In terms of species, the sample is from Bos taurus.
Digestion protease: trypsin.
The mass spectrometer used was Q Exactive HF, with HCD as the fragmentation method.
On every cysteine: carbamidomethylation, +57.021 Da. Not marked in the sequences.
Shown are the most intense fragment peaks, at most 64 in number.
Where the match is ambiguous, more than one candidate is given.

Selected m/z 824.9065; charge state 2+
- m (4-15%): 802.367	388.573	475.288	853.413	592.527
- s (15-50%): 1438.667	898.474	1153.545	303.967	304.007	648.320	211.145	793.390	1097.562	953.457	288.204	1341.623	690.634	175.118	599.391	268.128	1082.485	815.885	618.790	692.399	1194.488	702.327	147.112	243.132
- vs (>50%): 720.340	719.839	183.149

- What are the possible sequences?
  #1 PLPSTAETDFDNLTK - 0.99

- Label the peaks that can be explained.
  147.11 = y1, 183.15 = a2, 211.15 = b2, 475.29 = y4, 618.79 = y11-H2O++, 719.84 = y13++, 720.34 = y13++ iso1, 953.46 = y8, 1082.49 = y9, 1153.55 = y10, 1341.62 = y12, 1438.67 = y13

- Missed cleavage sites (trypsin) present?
  Zero missed sites.

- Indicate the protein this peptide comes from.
  Tax1-binding protein 1 homolog (TAX1BP1, Q2KJE0), residues 507 to 521.

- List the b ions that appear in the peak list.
  b2.

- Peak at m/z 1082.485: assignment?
  You are looking at y9 at m/z 1082.485, which corresponds to the last 9 residues (ETDFDNLTK), charge 1+.